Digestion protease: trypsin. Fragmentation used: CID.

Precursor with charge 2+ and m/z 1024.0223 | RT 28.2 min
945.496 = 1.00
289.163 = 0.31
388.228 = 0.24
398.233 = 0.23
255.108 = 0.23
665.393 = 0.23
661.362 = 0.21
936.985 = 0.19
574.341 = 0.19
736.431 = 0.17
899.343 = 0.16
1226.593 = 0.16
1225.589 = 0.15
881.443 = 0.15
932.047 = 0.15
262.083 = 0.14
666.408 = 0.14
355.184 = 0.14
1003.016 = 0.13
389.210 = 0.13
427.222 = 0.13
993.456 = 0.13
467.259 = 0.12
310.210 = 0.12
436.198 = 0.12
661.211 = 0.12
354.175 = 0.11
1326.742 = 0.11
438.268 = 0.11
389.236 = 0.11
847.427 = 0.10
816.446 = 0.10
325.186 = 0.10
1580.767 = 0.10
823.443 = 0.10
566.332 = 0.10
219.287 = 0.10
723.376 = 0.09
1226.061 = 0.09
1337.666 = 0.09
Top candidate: [Carbamyl]-NPVLQQVAC[Carbamidomethyl]LGYSSVVNR
Estimated probability: 90%
Mods: carbamylation on the N-terminus and carbamidomethylation on C9 | Formula: C87H143N27O28S | Cleavages seen: 10 of 17 | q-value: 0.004 | Observed mass: 2046.030 Da | Order not shown by the fragments: A8-L10, G11-Y12, S13-V15, N17-R18
Peak annotations:
b2 255.11
y2 289.16
internal-PVL 310.21
b3 354.18
y3 388.23
internal-PVLQ 438.27
b4 467.26
y6 661.36
internal-PVLQQV 665.39
b6 723.38
y15^2 847.43
y8 881.44
y17-17^2 936.99
y17^2 945.50
y11 1225.59
y11 isotope 1226.59
y14 1580.77